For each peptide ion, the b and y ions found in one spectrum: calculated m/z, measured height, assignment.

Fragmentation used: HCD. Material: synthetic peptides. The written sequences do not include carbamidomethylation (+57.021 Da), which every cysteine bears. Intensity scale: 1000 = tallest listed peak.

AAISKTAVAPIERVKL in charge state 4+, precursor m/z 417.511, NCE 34
  132.102(118) (y1)
  143.081(362) (b2)
  236.150(3) (b5(2+))
  256.166(28) (b3)
  258.187(7) (y4(2+))
  260.197(87) (y2)
  285.520(47) (y7(3+))
  322.708(33) (y5(2+))
  343.198(127) (b4)
  359.265(13) (y3)
  379.250(32) (y6(2+))
  427.777(1000) (y7(2+))
  442.282(36) (y12(3+))
  463.295(236) (y8(2+))
  471.293(100) (b5)
  508.987(13) (y14(3+))
  512.829(33) (y9(2+))
  515.366(101) (y4)
  532.666(5) (y15(3+))
  548.348(33) (y10(2+))
  572.340(136) (b6)
  598.872(53) (y11(2+))
  643.377(57) (b7)
  644.409(440) (y5)
  662.919(27) (y12(2+))
  706.435(49) (y13(2+))
  742.446(73) (b8)
  757.493(358) (y6)
  854.546(775) (y7)
  910.536(6) (b10)
  925.583(232) (y8)
  1024.651(63) (y9)
  1095.688(37) (y10)
  1196.736(42) (y11)

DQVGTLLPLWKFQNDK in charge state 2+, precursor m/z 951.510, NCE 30
  147.113(47) (y1)
  244.093(502) (b2)
  343.161(104) (b3)
  376.183(49) (y3)
  400.183(19) (b4)
  501.230(68) (b5)
  504.241(25) (y4)
  588.314(78) (y9(2+))
  614.314(122) (b6)
  651.310(153) (y5)
  727.398(77) (b7)
  779.405(117) (y6)
  780.433(90) (y13(2+))
  829.967(77) (y14(2+))
  893.996(18) (y15(2+))
  965.484(104) (y7)
  1078.568(20) (y8)
  1175.621(1000) (y9)
  1288.705(213) (y10)
  1401.789(66) (y11)
  1502.837(21) (y12)
  1559.858(116) (y13)

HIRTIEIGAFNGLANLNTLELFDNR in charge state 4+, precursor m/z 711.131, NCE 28
  175.119(57) (y1)
  251.150(36) (b2)
  276.132(17) (y4(2+))
  289.162(304) (y2)
  332.674(15) (y5(2+))
  375.716(64) (b6(2+))
  404.189(203) (y3)
  407.251(12) (b3)
  418.231(21) (b11(3+))
  432.259(98) (b7(2+))
  437.239(116) (b12(3+))
  453.738(26) (y7(2+))
  460.769(117) (b8(2+))
  474.933(57) (b13(3+))
  496.288(320) (b9(2+))
  498.612(63) (b14(3+))
  504.261(14) (y8(2+))
  536.627(30) (b15(3+))
  551.257(485) (y4)
  561.283(20) (y9(2+))
  569.822(193) (b10(2+))
  574.321(267) (b16(3+))
  612.336(24) (b17(3+))
  617.825(22) (y10(2+))
  621.383(15) (b5)
  626.844(176) (b11(2+))
  646.018(229) (b18(3+))
  655.354(877) (b12(2+))
  664.341(478) (y5)
  711.896(1000) (b13(2+))
  747.415(330) (b14(2+))
  750.426(63) (b6)
  793.384(696) (y6)
  804.436(471) (b15(2+))
  852.439(56) (y15(2+))
  860.978(125) (b16(2+))
  863.510(64) (b7)
  906.468(315) (y7)
  918.000(127) (b17(2+))
  920.531(50) (b8)
  968.524(96) (b18(2+))
  991.568(90) (b9)
  1007.516(209) (y8)
  1025.066(22) (b19(2+))
  1089.587(63) (b20(2+))
  1121.559(298) (y9)
  1138.637(39) (b10)
  1234.643(32) (y10)
  1348.686(26) (y11)
  1419.723(24) (y12)